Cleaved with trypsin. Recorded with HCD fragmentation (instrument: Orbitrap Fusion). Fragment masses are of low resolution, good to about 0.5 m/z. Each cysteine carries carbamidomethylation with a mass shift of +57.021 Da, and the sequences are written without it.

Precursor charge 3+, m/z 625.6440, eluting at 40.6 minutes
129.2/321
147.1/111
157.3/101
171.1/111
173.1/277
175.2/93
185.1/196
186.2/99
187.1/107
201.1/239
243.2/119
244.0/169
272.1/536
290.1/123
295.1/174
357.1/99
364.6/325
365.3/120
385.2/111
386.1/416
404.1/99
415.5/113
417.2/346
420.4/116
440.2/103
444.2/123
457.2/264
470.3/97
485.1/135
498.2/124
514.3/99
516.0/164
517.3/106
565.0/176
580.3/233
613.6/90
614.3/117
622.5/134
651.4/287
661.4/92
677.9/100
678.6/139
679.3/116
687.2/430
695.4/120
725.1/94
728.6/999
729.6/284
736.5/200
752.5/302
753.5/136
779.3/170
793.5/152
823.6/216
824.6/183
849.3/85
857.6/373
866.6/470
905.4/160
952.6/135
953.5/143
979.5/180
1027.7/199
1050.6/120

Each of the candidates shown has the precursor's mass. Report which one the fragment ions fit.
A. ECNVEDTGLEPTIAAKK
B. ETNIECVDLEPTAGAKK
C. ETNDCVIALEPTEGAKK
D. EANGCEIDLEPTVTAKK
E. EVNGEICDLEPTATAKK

Candidate A.

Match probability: 99%
Identified fragments:
m/z 129.2: y1-18
m/z 147.1: y1
m/z 272.1: b2-18
m/z 290.1: b2
m/z 364.6: y7^2
m/z 386.1: b3-18
m/z 404.1: b3
m/z 417.2: y4
m/z 514.3: y10^2
m/z 565.0: y11^2
m/z 622.5: y12^2
m/z 687.2: y13^2
m/z 728.6: y7
m/z 729.6: y7 M+1
m/z 736.5: y14^2
m/z 793.5: y15^2
m/z 857.6: y8
m/z 905.4: b8
m/z 1027.7: y10